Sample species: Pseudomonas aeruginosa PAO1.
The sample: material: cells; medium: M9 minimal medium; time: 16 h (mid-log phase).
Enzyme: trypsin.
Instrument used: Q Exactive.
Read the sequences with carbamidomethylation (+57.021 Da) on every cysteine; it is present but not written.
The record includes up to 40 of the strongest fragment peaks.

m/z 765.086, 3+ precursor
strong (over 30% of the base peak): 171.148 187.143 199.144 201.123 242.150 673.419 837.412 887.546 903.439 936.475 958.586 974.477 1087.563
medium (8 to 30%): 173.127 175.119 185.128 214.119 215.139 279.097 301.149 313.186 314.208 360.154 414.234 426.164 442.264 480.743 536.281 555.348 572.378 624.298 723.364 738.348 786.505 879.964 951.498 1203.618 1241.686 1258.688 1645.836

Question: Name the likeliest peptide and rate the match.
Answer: VVYDFVNVVNGEATLTQALIK [99%]

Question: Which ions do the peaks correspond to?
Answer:
| m/z | ion |
|---|---|
| 187.143 | y_3++ |
| 572.378 | y_5 |
| 673.419 | y_6 |
| 786.505 | y_7 |
| 887.546 | y_8 |
| 958.586 | y_9 |
| 1258.688 | y_12 |
| 199.144 | b_2 |
| 624.298 | b_5 |
| 723.364 | b_6 |
| 837.412 | b_7 |
| 936.475 | b_8 |
| 555.348 | y_5-NH3 |
| 171.148 | a_2 |
| 185.128 | AL internal |
| 214.119 | VN internal |
| 215.139 | TL internal |
| 279.097 | YD internal |
| 301.149 | TQA internal |
| 313.186 | VNV internal |
| 414.234 | LTQA internal |
| 426.164 | YDF internal |

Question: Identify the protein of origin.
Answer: Septum site-determining protein MinD (minD, Q9HYZ6), residues 56 to 76.

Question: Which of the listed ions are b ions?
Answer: b2, b5, b6, b7 and b8.

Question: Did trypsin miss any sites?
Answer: It has none.

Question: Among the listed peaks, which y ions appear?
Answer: y3, y5, y6, y7, y8, y9 and y12.